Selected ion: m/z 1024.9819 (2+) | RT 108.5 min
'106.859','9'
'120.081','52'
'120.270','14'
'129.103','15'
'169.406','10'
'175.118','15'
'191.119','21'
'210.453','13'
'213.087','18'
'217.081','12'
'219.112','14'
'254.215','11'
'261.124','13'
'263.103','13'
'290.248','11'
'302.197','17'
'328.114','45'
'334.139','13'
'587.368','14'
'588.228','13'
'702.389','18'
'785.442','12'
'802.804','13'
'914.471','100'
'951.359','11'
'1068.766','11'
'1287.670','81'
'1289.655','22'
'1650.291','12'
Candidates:
1. AFDTPDDPYLPDDILWR (confidence 0.90)
Monoisotopic mass: 2047.9527 Da
Precursor mass error: -1.7 ppm
Matched intensity: 71%
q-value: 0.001
Source protein: asparagine synthase (glutamine-hydrolyzing) (PTTT1_LOCUS26510, A0A8J9X5K3)
Residues: 228-244
Organism: Phaeodactylum tricornutum
Measured neutral mass: 2047.949 Da
Residues whose order the peaks leave open: A1-F2, T4-D7, P8-L10, P11-D12, I14-W16
Peak identities: 120.081 -> imm F; 175.118 -> y_1; 191.119 -> a_2; 213.087 -> int(PD); 217.081 -> int(DT); 219.112 -> b_2; 261.124 -> int(PY); 263.103 -> int(FD); 328.114 -> int(PDD); 334.139 -> b_3; 587.368 -> y_4; 588.228 -> int(PDDPY); 702.389 -> y_5; 914.471 -> y_7; 1287.670 -> y_10

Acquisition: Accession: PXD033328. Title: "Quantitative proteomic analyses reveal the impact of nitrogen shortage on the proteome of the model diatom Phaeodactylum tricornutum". Biological source: Phaeodactylum tricornutum. Sample details: strain: Pt1 CCMP2561; material: cells; time: 7 days. Proteins were proteolysed with trypsin. Which instrument and fragmentation? Q Exactive HF and HCD.